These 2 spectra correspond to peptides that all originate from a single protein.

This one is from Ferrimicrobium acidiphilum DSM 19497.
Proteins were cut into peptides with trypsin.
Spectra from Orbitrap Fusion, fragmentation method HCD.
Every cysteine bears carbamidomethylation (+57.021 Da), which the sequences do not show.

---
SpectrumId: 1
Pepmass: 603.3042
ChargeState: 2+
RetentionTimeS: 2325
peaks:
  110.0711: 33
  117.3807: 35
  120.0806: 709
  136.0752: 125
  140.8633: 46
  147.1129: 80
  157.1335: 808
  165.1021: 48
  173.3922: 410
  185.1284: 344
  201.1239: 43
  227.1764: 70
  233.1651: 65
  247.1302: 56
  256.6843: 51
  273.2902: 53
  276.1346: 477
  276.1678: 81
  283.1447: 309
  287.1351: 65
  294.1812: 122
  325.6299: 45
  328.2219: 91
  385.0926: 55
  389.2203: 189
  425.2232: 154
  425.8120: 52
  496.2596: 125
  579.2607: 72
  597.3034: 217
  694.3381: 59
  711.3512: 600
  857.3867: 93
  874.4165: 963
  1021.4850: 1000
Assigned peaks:
120.08 → immonium F
136.08 → immonium Y
147.11 → y1
157.13 → a2
185.13 → b2
287.14 → int. NTA
294.18 → y2
425.22 → y3
496.26 → y4
597.30 → y5
711.35 → y6
857.39 → y7-NH3
874.42 → y7
1021.49 → y8
Top hit: ALFYNTAMFK
Chance of being right: 0.99

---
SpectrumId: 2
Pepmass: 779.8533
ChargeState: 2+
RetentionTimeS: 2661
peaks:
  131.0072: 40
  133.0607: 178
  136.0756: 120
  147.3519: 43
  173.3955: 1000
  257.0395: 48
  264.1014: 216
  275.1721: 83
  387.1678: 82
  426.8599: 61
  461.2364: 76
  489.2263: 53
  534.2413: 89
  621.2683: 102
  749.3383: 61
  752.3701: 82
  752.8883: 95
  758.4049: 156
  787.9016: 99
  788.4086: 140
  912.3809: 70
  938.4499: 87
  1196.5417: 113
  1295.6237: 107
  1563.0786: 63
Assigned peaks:
133.06 → y1
136.08 → immonium Y
264.10 → y2
387.17 → b3
534.24 → b4
621.27 → y7
749.34 → y8
912.38 → y9
938.45 → b7
1196.54 → b11
1295.62 → b12
Top hit: WAEFLYQSGGGVMN
Chance of being right: 0.99

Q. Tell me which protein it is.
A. Multiple sugar-binding protein (msmE, A0A0D8FU92).

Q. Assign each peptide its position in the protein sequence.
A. ALFYNTAMFK (122-131), WAEFLYQSGGGVMN (171-184).

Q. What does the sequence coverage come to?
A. 6% coverage, from 24 of 389 residues.